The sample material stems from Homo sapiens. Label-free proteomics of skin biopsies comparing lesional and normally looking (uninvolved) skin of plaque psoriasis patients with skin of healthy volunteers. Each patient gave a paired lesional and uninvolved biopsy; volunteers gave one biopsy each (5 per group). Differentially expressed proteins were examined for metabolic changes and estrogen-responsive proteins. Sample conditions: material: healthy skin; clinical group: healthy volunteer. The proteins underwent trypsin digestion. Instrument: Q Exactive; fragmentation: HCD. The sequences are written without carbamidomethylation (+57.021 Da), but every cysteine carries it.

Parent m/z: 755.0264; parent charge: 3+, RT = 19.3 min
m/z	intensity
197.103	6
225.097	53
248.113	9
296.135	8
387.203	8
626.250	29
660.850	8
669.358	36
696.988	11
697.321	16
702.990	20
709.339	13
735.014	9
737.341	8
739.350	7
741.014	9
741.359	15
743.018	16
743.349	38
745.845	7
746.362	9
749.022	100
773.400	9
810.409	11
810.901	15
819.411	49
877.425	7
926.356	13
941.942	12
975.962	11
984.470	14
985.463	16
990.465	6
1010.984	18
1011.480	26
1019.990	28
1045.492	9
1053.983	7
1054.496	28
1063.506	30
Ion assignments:
197.103: a2
225.097: b2
296.135: b3
387.203: y8++
626.250: b6
660.850: y13-NH3++
669.358: y13++
709.339: y21+++
749.022: precursor-H2O+++
773.400: y8
810.409: y16-H2O++
810.901: y16-NH3++
819.411: y16++
926.356: b9
975.962: y19-NH3++
984.470: y19++
1010.984: y20-H2O++
1011.480: y20-NH3++
1019.990: y20++
1054.496: y21-H2O++
1063.506: y21++
Assignment: HSASQDGQDTIRGHPGSSRGGR
Estimated confidence: 90%
Also possible: n/a
Formula: C88H143N37O34
Mass error: -1.1 ppm
Cleavages seen: 6 of 21
Organism: Homo sapiens
Precursor neutral mass: 2262.057 Da